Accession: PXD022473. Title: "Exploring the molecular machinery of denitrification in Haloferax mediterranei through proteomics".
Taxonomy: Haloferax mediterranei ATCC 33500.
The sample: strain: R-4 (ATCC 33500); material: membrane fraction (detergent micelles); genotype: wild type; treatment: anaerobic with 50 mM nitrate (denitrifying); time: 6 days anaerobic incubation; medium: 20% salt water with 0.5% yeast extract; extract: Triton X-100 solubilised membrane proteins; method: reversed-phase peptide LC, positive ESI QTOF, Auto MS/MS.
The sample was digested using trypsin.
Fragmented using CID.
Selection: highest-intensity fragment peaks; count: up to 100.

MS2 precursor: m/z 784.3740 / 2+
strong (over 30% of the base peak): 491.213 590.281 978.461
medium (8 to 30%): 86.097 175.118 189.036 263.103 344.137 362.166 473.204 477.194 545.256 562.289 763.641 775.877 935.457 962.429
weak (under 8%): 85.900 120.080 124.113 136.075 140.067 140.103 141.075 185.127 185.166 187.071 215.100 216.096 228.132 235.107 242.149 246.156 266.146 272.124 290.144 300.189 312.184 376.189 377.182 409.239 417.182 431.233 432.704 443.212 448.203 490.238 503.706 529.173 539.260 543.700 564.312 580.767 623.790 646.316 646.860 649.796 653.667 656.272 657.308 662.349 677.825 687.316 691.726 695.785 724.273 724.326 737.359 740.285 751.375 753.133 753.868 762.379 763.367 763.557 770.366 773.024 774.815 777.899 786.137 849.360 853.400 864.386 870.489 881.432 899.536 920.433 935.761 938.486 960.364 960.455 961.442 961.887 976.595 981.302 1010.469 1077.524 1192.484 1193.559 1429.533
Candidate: FDLDVPSGFEK(carb)DR
Match probability: 0.85
Modified residues: carbamylation on K11
Formula: C69H102N18O24
Monoisotopic mass: 1566.7314 Da
Bonds covered: 8 of 12
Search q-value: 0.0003
Source protein: Gluconate dehydratase (gnaD, I3R4V0)
Residues: 186-198
What each peak is: 86.097 [Imm-L/I]; 120.080 [Imm-F]; 175.118 [y1]; 215.100 [int(DV)]; 235.107 [a2]; 263.103 [b2]; 290.144 [y2]; 376.189 [b3]; 432.704 [y7-17^2+]; 443.212 [int(DLDV)]; 473.204 [b4-18]; 491.213 [b4]; 539.260 [y9^2+]; 562.289 [a5]; 590.281 [b5]; 737.359 [y5]; 864.386 [y7-17]; 960.455 [b9-18]; 961.442 [y8-17]; 978.461 [b9]; 1077.524 [y9]